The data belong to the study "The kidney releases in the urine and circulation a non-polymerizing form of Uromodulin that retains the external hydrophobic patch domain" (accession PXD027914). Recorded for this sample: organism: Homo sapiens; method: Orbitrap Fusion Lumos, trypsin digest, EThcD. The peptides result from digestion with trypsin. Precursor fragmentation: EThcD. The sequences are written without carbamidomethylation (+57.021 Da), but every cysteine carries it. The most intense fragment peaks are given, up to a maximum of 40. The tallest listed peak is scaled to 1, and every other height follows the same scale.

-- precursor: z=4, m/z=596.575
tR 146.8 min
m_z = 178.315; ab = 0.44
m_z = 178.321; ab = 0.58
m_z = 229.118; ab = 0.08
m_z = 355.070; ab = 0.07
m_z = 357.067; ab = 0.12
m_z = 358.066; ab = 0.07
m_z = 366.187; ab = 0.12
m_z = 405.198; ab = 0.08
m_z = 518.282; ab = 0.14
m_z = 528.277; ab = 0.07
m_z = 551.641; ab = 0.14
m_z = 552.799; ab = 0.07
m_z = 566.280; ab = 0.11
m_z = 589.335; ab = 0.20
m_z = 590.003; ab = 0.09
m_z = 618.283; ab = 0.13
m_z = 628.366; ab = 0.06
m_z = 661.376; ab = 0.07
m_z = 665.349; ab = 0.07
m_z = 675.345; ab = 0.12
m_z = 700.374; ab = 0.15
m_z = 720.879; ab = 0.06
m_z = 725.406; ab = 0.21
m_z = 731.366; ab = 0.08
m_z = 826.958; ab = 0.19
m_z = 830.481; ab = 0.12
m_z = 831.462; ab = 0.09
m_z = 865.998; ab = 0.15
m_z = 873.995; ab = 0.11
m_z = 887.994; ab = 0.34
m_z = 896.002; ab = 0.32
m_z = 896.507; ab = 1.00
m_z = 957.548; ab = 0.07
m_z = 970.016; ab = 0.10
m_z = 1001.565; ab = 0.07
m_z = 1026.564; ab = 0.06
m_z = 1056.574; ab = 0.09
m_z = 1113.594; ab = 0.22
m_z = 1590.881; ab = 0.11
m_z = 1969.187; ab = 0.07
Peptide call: VTDILKEGQEVEVLVLDVDNR (0.90)
Modified residues: none
Elemental formula: C103H175N27O37
Calculated mass: 2382.2642 Da
Share of listed intensity explained: 16%
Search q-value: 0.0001
Observed mass: 2382.271 Da
Order not fixed by the main ion series: V1-I4, L5-Q9, E10-E12, L14-V15, D17-D19, N20-R21
Ions assigned: 366.187: y6^2+; 618.283: y5; 700.374: y12^2+; 720.879: b13^2+; 731.366: y6; 826.958: b15^2+; 970.016: z17^2+; 1001.565: c9; 1026.564: z9; 1056.574: c19^2+